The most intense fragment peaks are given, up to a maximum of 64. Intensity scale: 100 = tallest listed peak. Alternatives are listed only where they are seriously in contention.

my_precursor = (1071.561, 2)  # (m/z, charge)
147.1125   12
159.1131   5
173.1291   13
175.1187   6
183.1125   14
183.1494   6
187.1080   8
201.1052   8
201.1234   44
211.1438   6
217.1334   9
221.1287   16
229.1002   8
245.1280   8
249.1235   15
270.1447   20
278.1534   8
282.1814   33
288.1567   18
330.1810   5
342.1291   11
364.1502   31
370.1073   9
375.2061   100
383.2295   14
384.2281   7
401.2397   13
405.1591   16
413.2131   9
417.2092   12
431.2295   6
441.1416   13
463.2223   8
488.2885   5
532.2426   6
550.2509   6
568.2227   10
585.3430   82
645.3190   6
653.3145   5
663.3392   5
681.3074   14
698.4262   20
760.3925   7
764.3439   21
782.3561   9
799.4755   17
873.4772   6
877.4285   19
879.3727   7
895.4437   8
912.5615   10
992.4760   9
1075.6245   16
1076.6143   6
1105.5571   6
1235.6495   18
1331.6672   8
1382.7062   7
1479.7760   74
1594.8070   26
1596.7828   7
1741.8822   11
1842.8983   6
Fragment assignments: 147.1125 y1, 159.1131 internal SV-28, 173.1291 a2, 183.1125 b2-18, 183.1494 internal LP-28, 187.1080 internal SV, 201.1052 internal PM-28, 201.1234 b2, 211.1438 internal LP, 217.1334 internal PF-28, 221.1287 internal TF-28, 229.1002 internal PM, 245.1280 internal PF, 249.1235 internal TF, 270.1447 internal SVT-18, 278.1534 y2, 282.1814 b3-18, 288.1567 internal SVT, 364.1502 internal TFD, 375.2061 y3, 383.2295 b4-18, 401.2397 b4, 405.1591 internal PFC(+57.02), 463.2223 internal VTFD, 488.2885 y4, 568.2227 internal PFC(+57.02)Y, 585.3430 y5, 645.3190 b6-18, 663.3392 b6, 681.3074 internal PFC(+57.02)YL, 698.4262 y6, 760.3925 b7, 782.3561 internal PFC(+57.02)YLT, 799.4755 y7, 912.5615 y8, 1075.6245 y9, 1235.6495 y10, 1382.7062 y11, 1479.7760 y12, 1594.8070 y13, 1741.8822 y14, 1842.8983 y15
Putative IDs:
- ISVTFDPFC(+57.02)YLTLPLPMK (high, 99%)
Modified residues: carbamidomethylation on C9 | Formula: C102H156N20O26S2 | Protein match: Ubiquitin carboxyl-terminal hydrolase 15 (USP15, Q9Y4E8) | Protein positions: 454-471 | Species: Homo sapiens

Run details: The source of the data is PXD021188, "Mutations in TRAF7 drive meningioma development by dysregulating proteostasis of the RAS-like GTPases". In terms of species, the sample is from Homo sapiens. The study asks how loss of the E3 ubiquitin ligase TRAF7, mutated in meningioma, rewires the proteome of primary meningeal cells. These shotgun proteome runs likely compare TRAF7 knockdown (shTRAF7) with GFP control knockdown (shGFP), in triplicate. The sample: material: primary meningeal cells; extract: tryptic digest, total proteome. The digest was prepared with trypsin. Data were collected on Q Exactive HF.